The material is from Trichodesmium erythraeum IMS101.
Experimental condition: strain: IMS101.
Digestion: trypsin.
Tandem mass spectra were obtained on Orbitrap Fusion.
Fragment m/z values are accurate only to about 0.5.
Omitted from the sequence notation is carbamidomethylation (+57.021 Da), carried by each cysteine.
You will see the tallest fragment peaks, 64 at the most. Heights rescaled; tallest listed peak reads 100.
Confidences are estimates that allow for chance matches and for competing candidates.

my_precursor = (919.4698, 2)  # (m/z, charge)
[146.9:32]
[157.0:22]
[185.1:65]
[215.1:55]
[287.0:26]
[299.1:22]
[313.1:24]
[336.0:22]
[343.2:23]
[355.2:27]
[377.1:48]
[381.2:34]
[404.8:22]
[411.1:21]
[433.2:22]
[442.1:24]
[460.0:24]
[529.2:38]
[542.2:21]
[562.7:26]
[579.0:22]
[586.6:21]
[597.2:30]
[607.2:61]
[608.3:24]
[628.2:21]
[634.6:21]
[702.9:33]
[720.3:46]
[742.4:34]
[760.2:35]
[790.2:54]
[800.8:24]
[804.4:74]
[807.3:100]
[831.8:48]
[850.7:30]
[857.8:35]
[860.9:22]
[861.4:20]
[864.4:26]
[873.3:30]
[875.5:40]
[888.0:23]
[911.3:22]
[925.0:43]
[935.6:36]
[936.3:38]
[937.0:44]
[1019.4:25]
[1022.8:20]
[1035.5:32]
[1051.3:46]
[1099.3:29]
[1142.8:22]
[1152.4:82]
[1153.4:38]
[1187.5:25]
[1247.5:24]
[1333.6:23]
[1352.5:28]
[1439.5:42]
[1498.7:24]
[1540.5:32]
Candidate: ALLTSSITDESLTETEK - 99%
Mods: none
Elemental formula: C77H132N18O33
Calculated mass: 1836.9204 Da
Precursor mass error: +2.5 ppm
Intensity explained: 37%
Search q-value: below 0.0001
Protein's organism: Trichodesmium erythraeum
Observed mass: 1836.925 Da
Fragment matches: y1 +K 146.9, y3 +TE 377.1, y5 +TE 607.2, y6 +L 720.3, y7 +S 807.3, y8 +E 936.3, y9 +D 1051.3, y10 +T 1152.4, y12 +SI 1352.5, y13 +S 1439.5, y14 +T 1540.5, b2 +AL 185.1, y11-H2O 1247.5, b4-H2O 381.2, a2 157.0, p-NH3^2+ 911.3, y5 M+1 608.3, y10 M+1 1153.4